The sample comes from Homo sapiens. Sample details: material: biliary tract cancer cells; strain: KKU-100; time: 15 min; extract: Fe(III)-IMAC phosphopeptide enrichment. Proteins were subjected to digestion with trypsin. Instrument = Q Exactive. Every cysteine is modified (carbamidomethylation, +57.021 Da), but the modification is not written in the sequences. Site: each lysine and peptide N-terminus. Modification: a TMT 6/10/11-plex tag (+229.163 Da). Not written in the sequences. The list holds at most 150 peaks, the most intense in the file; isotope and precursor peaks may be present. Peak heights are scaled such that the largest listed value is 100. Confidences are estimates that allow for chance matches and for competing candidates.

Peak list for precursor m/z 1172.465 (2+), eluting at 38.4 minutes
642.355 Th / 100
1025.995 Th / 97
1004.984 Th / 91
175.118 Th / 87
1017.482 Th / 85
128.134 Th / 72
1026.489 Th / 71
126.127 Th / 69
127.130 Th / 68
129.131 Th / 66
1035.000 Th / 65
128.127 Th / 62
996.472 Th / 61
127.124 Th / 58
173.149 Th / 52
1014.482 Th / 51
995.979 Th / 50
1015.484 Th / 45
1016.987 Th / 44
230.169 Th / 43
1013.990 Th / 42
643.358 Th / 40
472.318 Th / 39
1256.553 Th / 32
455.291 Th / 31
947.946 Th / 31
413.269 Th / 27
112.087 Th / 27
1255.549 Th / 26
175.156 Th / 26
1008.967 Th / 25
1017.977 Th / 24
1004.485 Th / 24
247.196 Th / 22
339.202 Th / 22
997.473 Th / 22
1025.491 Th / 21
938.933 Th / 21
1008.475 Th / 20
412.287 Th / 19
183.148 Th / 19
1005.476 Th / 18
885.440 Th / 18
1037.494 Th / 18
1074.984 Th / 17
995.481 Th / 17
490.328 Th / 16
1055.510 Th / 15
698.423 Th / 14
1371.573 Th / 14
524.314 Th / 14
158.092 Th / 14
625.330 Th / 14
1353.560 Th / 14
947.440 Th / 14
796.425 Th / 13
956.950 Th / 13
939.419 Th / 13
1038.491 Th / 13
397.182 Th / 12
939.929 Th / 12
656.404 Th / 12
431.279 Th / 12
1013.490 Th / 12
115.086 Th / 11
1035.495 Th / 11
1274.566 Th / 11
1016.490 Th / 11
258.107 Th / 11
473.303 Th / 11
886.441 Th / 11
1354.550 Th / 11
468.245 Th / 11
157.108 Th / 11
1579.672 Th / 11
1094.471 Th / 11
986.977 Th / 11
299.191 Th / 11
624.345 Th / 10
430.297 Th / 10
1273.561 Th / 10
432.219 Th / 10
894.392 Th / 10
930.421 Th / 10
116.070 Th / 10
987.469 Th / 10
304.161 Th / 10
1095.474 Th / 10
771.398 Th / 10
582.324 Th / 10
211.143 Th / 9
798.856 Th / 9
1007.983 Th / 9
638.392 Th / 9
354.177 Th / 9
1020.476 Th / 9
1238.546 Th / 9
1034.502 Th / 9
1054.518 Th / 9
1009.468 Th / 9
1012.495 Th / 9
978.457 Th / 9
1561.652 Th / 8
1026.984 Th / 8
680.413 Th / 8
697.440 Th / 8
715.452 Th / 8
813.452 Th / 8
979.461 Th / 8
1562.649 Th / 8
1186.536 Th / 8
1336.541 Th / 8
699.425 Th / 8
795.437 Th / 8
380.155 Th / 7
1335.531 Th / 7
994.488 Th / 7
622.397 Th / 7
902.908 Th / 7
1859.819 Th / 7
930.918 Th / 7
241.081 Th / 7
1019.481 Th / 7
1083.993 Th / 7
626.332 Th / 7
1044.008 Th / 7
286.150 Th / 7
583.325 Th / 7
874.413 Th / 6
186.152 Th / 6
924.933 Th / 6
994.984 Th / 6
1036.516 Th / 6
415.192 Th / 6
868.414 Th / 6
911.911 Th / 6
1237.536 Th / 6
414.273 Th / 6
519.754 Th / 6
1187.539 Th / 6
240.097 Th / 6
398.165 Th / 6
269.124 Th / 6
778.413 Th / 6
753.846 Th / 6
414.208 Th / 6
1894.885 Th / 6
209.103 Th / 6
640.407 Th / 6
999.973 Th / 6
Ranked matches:
1) S[+79.9663]RS[+79.9663]RDS[+79.9663]GDENEPIQER, tentative
Observed mass: 2342.915 Da
Marked peaks:
- 175.118: y1
- 304.161: y2
- 432.219: y3
- 642.355: y5
- 771.398: y6
- 885.440: y7
- 1186.536: y10
- 157.108: y1-H2O
- 158.092: y1-NH3
- 286.150: y2-H2O
- 414.208: y3-H2O
- 415.192: y3-NH3
- 624.345: y5-H2O
- 625.330: y5-NH3
- 868.414: y7-NH3
- 1255.549: y11-H3PO4
- 455.291: b2-H3PO4
- 112.087: imm(R-NH3)
- 230.169: whole tag
- 126.127: reporter ion
- 127.124: reporter ion
- 127.130: reporter ion
- 128.127: reporter ion
- 128.134: reporter ion
- 129.131: reporter ion
- 626.332: y5-NH3 M+1
- 643.358: y5 M+1
- 886.441: y7 M+1
- 1187.539: y10 M+1
- 1256.553: y11-H3PO4 M+1